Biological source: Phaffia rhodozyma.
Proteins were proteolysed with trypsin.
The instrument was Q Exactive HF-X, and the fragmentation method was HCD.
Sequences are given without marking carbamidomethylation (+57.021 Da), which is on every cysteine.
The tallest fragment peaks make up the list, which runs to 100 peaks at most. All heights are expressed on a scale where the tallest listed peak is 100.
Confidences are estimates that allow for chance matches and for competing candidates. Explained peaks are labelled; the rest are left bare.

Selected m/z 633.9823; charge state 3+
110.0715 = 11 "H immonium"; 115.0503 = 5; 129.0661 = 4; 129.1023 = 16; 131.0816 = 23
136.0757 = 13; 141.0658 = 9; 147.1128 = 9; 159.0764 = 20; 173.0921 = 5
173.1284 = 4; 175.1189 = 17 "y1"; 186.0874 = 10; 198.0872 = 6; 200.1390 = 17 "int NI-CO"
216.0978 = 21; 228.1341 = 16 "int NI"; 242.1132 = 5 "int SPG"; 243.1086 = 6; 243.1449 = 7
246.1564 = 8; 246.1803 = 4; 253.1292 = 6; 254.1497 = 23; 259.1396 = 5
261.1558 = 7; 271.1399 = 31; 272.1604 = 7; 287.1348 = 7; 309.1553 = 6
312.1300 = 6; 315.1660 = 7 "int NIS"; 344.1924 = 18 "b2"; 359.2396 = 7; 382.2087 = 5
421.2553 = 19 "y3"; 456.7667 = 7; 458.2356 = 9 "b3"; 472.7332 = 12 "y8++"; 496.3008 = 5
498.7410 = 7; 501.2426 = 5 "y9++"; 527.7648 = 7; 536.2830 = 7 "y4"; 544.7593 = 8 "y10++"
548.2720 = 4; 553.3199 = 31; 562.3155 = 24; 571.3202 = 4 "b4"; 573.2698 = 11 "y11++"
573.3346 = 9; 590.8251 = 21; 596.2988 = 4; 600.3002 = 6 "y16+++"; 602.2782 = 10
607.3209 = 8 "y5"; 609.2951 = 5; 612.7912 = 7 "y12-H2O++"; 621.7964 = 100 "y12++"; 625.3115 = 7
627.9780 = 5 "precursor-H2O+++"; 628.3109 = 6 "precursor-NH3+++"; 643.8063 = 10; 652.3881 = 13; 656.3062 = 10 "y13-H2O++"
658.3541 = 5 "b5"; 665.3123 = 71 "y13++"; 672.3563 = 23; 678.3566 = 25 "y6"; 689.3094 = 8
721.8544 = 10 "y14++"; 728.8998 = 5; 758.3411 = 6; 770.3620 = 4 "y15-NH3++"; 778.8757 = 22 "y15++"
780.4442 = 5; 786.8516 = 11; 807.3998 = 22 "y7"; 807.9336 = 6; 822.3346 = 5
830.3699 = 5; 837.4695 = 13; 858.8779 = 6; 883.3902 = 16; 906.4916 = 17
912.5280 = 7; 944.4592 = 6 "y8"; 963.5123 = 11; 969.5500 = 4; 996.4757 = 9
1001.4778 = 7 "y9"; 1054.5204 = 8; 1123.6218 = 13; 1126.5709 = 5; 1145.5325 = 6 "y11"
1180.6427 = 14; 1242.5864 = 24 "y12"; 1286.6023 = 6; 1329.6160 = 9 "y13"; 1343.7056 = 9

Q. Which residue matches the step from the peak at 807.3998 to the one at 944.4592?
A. The residue mass of histidine (H) is 137.0589, which matches the gap of 137.0594.

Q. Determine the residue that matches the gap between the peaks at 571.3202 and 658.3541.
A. Difference 87.0339, in line with serine (S) (residue mass 87.0320).

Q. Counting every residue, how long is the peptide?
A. Residues: 17.

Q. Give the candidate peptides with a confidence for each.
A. TK[GG]NISPGSGHEAADVFR (near certain)